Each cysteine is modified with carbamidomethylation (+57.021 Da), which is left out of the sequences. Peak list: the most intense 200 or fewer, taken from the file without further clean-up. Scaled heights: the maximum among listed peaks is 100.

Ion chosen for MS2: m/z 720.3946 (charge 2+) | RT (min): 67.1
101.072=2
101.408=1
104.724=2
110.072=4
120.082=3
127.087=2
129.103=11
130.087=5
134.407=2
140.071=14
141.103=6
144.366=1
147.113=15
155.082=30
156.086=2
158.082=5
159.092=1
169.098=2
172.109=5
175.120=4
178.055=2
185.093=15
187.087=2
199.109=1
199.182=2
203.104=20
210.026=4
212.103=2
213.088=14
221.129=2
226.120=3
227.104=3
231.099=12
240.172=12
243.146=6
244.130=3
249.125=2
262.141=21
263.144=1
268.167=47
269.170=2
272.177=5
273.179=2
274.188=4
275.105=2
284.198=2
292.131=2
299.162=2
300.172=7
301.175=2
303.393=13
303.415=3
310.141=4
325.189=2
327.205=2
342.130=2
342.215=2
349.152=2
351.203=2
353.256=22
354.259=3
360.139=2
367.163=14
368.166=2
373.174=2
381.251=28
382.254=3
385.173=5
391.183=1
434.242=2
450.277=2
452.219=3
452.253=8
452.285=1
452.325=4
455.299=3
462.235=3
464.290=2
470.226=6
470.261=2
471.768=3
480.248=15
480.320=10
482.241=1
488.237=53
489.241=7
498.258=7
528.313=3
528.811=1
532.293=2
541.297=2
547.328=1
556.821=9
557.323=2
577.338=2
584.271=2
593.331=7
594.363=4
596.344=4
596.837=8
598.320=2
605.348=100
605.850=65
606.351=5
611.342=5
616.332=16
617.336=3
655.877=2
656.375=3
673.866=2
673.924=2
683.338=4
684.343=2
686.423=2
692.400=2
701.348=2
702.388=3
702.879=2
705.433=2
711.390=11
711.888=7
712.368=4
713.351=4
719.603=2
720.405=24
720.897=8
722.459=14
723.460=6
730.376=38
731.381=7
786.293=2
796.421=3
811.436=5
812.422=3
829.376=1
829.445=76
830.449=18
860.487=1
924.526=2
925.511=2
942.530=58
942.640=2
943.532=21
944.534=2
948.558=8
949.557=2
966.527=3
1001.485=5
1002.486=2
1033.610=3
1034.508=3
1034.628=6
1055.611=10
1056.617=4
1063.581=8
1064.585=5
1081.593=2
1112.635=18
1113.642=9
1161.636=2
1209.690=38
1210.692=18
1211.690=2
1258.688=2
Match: ETPGLIVNKPEDK
Match confidence: 99%
Modified residues: none; Formula: C63H106N16O22; Calculated monoisotopic mass: 1438.7668 Da; Precursor mass error: +5.5 ppm; Backbone bonds with an ion: 12 of 12
Ion assignments:
127.087 internal PG-CO
129.103 y1-H2O
130.087 y1-NH3
147.113 y1
155.082 internal PG
156.086 internal PG 13C
199.109 internal TP
203.104 a2
213.088 b2-H2O
227.104 internal PE
231.099 b2
243.146 internal NK
244.130 y2-H2O
262.141 y2
263.144 y2 13C
268.167 internal PGL
269.170 internal PGL 13C
284.198 internal GLI
310.141 b3-H2O
327.205 internal IVN
342.130 internal PED
342.215 internal VNK
367.163 b4-H2O
368.166 b4-H2O 13C
373.174 y3-H2O
381.251 internal PGLI
382.254 internal PGLI 13C
385.173 b4
391.183 y3
455.299 internal IVNK
470.226 y4-H2O
470.261 a5
471.768 y8++
480.248 b5-H2O
480.320 internal PGLIV
488.237 y4
489.241 y4 13C
498.258 b5
528.313 y9++
528.811 y9++ 13C
556.821 y10++
557.323 y10++ 13C
593.331 b6-H2O
594.363 internal PGLIVN
596.344 y11-H2O++
596.837 y11-NH3++
598.320 y5-H2O
605.348 y11++
605.850 y11++ 13C
606.351 y11++ 13C2
611.342 b6
616.332 y5
617.336 y5 13C
655.877 y12++
656.375 y12++ 13C
692.400 b7-H2O
711.390 p-H2O++
711.888 p-H2O++ 13C
712.368 y6-H2O
713.351 y6-NH3
730.376 y6
731.381 y6 13C
811.436 y7-H2O
812.422 y7-NH3
829.445 y7
830.449 y7 13C
924.526 y8-H2O
925.511 y8-NH3
942.530 y8
943.532 y8 13C
944.534 y8 13C2
1055.611 y9
1056.617 y9 13C
1112.635 y10
1113.642 y10 13C
1209.690 y11
1210.692 y11 13C
1211.690 y11 13C2

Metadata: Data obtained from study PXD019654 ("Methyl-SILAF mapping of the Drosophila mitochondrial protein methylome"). Taxon: Drosophila melanogaster. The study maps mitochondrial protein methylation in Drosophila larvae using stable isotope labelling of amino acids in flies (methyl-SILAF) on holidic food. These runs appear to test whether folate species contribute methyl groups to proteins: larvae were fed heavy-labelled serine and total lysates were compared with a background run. Digestion protease: trypsin. Fragmentation was done with HCD.